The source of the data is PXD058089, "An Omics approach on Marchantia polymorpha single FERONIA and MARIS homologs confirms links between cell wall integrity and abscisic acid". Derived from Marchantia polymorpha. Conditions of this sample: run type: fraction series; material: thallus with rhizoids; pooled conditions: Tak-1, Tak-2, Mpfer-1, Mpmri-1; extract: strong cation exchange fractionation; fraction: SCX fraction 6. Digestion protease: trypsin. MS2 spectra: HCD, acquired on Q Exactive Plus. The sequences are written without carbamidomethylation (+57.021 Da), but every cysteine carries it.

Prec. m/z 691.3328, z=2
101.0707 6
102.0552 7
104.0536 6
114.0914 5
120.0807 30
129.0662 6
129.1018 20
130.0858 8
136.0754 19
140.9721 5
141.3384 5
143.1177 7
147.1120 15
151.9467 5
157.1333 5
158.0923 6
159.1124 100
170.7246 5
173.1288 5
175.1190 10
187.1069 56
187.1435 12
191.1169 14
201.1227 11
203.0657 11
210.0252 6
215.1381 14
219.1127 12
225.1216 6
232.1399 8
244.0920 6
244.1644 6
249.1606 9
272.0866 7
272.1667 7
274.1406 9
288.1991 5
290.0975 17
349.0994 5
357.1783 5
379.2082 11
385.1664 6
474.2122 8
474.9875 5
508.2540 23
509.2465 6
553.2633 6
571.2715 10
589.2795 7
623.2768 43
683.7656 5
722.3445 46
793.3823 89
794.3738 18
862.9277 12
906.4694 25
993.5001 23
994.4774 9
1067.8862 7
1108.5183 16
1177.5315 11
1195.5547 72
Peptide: SVSDSLAVDEFGR, 99%
Modifications: none; Formula: C58H92N16O23; Calculated mass: 1380.6521 Da; Precursor error: -0.8 ppm; Intensity explained: 68%; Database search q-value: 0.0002; Observed mass: 1380.651 Da; Order not fixed by the main ion series: S1-V2
Matched peaks:
101.0707 6 n/a
102.0552 7 imm(E)
104.0536 6 n/a
114.0914 5 n/a
120.0807 30 imm(F)
129.0662 6 n/a
129.1018 20 n/a
130.0858 8 n/a
136.0754 19 n/a
140.9721 5 n/a
141.3384 5 n/a
143.1177 7 n/a
147.1120 15 n/a
151.9467 5 n/a
157.1333 5 n/a
158.0923 6 y1-NH3
159.1124 100 a2
170.7246 5 n/a
173.1288 5 int. SL-CO
175.1190 10 y1
187.1069 56 b2
187.1435 12 n/a
191.1169 14 n/a
201.1227 11 int. SL
203.0657 11 int. SD
210.0252 6 n/a
215.1381 14 n/a
219.1127 12 n/a
225.1216 6 n/a
232.1399 8 y2
244.0920 6 n/a
244.1644 6 n/a
249.1606 9 n/a
272.0866 7 int. SDS-H2O
272.1667 7 n/a
274.1406 9 b3
288.1991 5 n/a
290.0975 17 int. SDS
349.0994 5 n/a
357.1783 5 n/a
379.2082 11 y3
385.1664 6 n/a
474.2122 8 n/a
474.9875 5 n/a
508.2540 23 y4
509.2465 6 n/a
553.2633 6 n/a
571.2715 10 b6-H2O
589.2795 7 b6
623.2768 43 y5
683.7656 5 n/a
722.3445 46 y6
793.3823 89 y7
794.3738 18 n/a
862.9277 12 n/a
906.4694 25 y8
993.5001 23 y9
994.4774 9 n/a
1067.8862 7 n/a
1108.5183 16 y10
1177.5315 11 y11-H2O
1195.5547 72 y11